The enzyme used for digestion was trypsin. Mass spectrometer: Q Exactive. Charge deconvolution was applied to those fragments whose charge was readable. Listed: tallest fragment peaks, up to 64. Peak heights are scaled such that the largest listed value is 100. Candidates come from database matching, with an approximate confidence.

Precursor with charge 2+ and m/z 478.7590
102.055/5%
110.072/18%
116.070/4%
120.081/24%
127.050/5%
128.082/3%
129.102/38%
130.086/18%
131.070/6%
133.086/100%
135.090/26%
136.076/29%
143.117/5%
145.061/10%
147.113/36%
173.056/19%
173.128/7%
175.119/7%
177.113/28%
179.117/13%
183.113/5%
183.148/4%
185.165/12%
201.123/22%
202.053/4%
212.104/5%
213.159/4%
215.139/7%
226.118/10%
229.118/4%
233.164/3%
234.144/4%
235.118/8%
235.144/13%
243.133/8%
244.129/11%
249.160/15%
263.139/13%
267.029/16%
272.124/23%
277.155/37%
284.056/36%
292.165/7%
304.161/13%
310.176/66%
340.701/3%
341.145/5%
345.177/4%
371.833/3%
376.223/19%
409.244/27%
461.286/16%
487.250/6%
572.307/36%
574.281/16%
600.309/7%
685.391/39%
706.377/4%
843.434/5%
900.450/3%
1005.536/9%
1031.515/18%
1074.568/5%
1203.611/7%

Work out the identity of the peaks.
147.113 y1+
310.176 y2+
409.244 y3+
572.307 y4+
685.391 y5+
173.056 b2+
272.124 b3+
129.102 y1-H2O+
130.086 y1-NH3+
292.165 y2-H2O+
145.061 a2+
244.129 a3+
376.223 internal-VIY
136.076 Y immonium

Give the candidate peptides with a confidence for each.
- DGVIYVYK [very strong]

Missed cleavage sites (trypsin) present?
None present.